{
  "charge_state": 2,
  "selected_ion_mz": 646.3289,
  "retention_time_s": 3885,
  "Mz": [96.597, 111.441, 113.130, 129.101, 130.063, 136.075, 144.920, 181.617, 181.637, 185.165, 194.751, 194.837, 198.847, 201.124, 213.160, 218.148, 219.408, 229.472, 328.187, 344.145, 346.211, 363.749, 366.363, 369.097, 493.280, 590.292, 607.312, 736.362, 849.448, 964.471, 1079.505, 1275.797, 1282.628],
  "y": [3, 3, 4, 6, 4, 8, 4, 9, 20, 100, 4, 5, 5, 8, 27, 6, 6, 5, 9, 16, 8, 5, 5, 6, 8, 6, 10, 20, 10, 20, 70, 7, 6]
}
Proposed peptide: VIDDLENFQAK [99%]
Mods: none | Calculated mass: 1290.6456 Da | Precursor error: -1.8 ppm | Intensity explained: 75% | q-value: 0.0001 | Precursor neutral mass: 1290.643 Da | Stretches of unproven order: V1-I2, A10-K11
Peaks accounted for: {"129.101": "y1-H2O+", "185.165": "a2+", "201.124": "y2-NH3+", "213.160": "b2+", "218.148": "y2+", "328.187": "b3+", "344.145": "IDD internal", "346.211": "y3+", "493.280": "y4+", "590.292": "y5-NH3+", "607.312": "y5+", "736.362": "y6+", "849.448": "y7+", "964.471": "y8+", "1079.505": "y9+"}

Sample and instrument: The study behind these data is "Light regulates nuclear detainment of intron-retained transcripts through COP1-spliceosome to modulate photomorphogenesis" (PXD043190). Sample species: Arabidopsis thaliana. Sample conditions: genotype: DCS1 overexpression (YFP tag); treatment: immunoprecipitation bait DCS1 (YFP tag). Enzyme: trypsin. Instrument and fragmentation method: Orbitrap Fusion, HCD.